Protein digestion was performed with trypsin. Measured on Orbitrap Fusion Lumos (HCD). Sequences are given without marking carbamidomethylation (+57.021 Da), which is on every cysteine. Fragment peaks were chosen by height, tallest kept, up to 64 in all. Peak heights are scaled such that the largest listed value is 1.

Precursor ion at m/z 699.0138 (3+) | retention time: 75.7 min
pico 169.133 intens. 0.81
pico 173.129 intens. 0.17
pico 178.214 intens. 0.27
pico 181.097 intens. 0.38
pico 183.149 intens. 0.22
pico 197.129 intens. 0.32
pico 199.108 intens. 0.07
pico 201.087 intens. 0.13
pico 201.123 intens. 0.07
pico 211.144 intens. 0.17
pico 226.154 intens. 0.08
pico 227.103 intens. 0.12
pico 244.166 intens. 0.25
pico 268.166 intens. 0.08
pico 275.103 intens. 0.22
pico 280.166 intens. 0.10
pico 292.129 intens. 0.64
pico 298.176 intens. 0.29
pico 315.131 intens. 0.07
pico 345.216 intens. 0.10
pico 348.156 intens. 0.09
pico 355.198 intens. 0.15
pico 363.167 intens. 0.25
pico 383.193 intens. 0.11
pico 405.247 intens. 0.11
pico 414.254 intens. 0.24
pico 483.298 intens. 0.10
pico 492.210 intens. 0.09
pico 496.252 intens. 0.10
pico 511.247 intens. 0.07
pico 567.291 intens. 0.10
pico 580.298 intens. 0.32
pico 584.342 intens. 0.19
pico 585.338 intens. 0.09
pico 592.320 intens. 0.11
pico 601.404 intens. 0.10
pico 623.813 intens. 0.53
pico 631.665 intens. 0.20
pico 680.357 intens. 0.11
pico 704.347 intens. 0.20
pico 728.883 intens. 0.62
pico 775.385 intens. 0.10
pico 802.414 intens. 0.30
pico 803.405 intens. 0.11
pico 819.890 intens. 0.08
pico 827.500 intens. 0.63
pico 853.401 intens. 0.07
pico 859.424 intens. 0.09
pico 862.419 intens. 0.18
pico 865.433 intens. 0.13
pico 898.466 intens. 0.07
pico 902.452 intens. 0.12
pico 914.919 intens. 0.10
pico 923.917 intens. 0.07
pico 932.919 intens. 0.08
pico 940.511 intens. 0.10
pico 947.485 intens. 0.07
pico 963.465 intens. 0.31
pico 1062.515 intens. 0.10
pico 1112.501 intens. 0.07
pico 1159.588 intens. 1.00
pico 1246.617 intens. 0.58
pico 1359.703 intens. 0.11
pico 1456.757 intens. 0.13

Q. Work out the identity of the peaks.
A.
y4: 496.252
y5: 567.291
y6: 704.347
y7: 775.385
y8: 862.419
y9: 963.465
y11: 1159.588
y11^2: 580.298
y12: 1246.617
y12^2: 623.813
y13: 1359.703
y13^2: 680.357
y14: 1456.757
y14^2: 728.883
y15^2: 802.414
y17^2: 902.452
b2: 292.129
b3: 363.167
b4: 492.210
b2-17: 275.103
int. PV-28: 169.133
int. IS-28: 173.129
int. PI-28: 183.149
int. PV: 197.129
int. AE: 201.087
int. IS: 201.123
int. PI: 211.144
int. PIS-18: 280.166
int. PIS: 298.176
int. AEF: 348.156

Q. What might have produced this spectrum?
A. YQAEFPISPVTSAHAGTYR [99%]